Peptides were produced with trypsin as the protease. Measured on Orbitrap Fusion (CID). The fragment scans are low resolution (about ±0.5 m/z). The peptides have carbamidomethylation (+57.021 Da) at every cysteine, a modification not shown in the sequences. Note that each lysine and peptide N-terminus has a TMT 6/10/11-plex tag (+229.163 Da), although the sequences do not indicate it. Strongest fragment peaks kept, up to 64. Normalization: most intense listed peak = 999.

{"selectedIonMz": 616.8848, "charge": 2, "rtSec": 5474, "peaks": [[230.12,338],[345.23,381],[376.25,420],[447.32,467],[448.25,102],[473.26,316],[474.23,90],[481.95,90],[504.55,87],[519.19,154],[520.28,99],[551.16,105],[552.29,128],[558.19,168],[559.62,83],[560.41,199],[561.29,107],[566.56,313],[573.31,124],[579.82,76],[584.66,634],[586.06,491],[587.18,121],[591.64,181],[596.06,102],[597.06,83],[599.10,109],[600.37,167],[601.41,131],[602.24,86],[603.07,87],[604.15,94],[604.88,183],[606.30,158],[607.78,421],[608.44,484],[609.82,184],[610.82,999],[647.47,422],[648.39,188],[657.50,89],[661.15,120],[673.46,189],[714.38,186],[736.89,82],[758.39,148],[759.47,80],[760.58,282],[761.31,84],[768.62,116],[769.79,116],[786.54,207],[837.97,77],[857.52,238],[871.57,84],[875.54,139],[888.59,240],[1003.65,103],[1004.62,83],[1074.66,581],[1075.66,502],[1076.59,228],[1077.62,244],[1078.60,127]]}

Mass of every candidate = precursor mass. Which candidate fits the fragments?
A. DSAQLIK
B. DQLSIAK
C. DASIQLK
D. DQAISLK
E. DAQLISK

B.

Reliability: 99%
Explained peaks: b1 at 345.23 | y1 at 376.25 | y2 at 447.32 | y2 isotope at 448.25 | b2 at 473.26 | b2 isotope at 474.23 | y3 at 560.41 | prec-H2O++ at 607.78 | y4 at 647.47 | y4 isotope at 648.39 | b4 at 673.46 | y5 at 760.58 | b5 at 786.54 | b6 at 857.52 | y6-NH3 at 871.57 | y6 at 888.59